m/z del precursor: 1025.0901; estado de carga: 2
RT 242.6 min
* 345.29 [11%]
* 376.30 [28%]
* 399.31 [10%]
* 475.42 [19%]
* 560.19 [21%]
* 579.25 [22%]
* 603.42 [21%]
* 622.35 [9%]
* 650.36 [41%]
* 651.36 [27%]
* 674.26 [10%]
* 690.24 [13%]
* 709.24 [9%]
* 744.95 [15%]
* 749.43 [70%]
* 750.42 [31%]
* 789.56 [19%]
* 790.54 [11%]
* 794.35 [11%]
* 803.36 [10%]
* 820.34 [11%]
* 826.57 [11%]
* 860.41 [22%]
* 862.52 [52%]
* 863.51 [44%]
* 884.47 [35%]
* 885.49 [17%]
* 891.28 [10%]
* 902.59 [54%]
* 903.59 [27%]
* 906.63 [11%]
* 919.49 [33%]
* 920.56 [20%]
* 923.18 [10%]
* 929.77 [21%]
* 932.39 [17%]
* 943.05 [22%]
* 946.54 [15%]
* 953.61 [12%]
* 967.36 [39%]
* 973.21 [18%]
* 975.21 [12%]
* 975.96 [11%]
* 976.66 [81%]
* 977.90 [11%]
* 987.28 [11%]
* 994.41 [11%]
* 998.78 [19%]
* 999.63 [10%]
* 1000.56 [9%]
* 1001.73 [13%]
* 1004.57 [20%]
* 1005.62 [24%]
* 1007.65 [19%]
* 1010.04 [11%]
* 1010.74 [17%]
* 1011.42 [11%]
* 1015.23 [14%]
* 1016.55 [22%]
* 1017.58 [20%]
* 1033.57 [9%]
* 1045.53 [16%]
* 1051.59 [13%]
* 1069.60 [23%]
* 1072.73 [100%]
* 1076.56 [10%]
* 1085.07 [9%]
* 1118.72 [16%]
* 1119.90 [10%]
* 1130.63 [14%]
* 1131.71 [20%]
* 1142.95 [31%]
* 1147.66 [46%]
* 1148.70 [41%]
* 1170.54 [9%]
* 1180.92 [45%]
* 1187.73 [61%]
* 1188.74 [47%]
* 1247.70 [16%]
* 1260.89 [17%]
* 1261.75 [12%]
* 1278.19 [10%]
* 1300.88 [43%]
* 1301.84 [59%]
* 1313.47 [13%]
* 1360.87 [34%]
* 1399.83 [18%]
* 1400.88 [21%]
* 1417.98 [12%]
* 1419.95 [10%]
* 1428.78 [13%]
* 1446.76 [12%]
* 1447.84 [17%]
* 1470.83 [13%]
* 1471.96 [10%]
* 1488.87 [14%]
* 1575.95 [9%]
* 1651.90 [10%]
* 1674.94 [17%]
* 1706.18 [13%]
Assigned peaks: 376.30: y1, 475.42: y2, 603.42: y3, 789.56: y4, 902.59: y5, 1017.58: y6, 1130.63: y7, 1187.73: y8, 1300.88: y9, 1399.83: y10, 1470.83: y11, 345.29: b1, 579.25: b3, 650.36: b4, 749.43: b5, 862.52: b6, 919.49: b7, 1147.66: b9, 1446.76: b11, 1428.78: b11-H2O, 622.35: a4, 750.42: b5 isotope, 790.54: y4 isotope, 903.59: y5 isotope, 920.56: b7 isotope, 1148.70: b9 isotope, 1188.74: y8 isotope, 1471.96: y11 isotope
Best candidate: [+229.1629]-DSFAVLGLDLWQVK[+229.1629], 99%
Modified residues: a TMT 6/10/11-plex tag on the N-terminus and a TMT 6/10/11-plex tag on K14
Chemical formula: C91[13C]8H155N19[15N]2O25
Error: -2.7 ppm
Cleavages seen: 12 of 13
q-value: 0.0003
Protein: Calreticulin (Calr, P18418)
Peptide ends: one end was not made by the enzyme
Residues the ladder does not order: S2-F3

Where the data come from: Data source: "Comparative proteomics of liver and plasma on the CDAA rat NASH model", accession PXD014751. This sample is of Rattus norvegicus origin. Conditions of this sample: strain: Han Wistar (RjHan:WI); time: 12 weeks on diet; diet: CDAA and CSAA animals mixed in one TMT plex. Cleavage enzyme: trypsin. How were the spectra acquired? On Orbitrap Fusion Lumos, using CID. The fragment scans are low resolution (about ±0.5 m/z).